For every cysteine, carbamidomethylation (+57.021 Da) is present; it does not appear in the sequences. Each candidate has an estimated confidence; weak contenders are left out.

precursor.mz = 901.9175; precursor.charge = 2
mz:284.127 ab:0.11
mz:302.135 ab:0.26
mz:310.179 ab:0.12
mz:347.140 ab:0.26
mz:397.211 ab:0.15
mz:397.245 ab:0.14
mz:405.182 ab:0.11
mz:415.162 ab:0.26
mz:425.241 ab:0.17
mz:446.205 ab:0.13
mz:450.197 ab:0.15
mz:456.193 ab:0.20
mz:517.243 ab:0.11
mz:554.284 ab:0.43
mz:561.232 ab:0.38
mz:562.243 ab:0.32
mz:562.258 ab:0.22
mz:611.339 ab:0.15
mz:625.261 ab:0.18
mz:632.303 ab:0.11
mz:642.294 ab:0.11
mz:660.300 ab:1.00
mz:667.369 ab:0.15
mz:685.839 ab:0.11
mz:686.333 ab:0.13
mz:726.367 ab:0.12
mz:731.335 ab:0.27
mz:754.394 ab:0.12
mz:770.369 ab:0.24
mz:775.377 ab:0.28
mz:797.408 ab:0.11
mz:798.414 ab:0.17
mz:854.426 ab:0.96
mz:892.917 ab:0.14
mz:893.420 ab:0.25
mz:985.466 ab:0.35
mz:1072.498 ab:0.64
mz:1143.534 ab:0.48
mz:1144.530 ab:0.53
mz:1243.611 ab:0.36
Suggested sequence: DVSMQVASMGADTLSYK (firm, 99%)
Modifications: none
Elemental formula: C75H123N19O28S2
Monoisotopic mass: 1801.8226 Da
Precursor error: -1.2 ppm
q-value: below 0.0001
Measured neutral mass: 1801.820 Da
Order not fixed by the main ion series: D1-S3, T13-L14, Y16-K17
Peak annotations: 284.13 b3-H2O; 302.14 b3; 310.18 y2; 347.14 internal SMQ; 397.21 y3; 415.16 b4-H2O; 446.21 internal VSMQ; 561.23 b5; 611.34 y5; 632.30 a6; 642.29 b6-H2O; 660.30 b6; 685.84 y13^2; 726.37 y6; 731.34 b7; 797.41 y7; 854.43 y8; 892.92 p-H2O^2; 893.42 p-NH3^2; 985.47 y9; 1072.50 y10; 1143.53 y11; 1144.53 y11 13C

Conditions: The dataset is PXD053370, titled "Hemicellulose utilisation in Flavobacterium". Sample from Flavobacterium sp. F52. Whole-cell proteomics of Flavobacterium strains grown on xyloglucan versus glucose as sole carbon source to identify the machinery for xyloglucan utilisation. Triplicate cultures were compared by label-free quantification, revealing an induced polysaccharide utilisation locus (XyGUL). Experimental condition: material: whole cells; medium: minimal A medium with glucose. Enzymatic digestion was performed using trypsin. What were the spectra measured on? Orbitrap Fusion.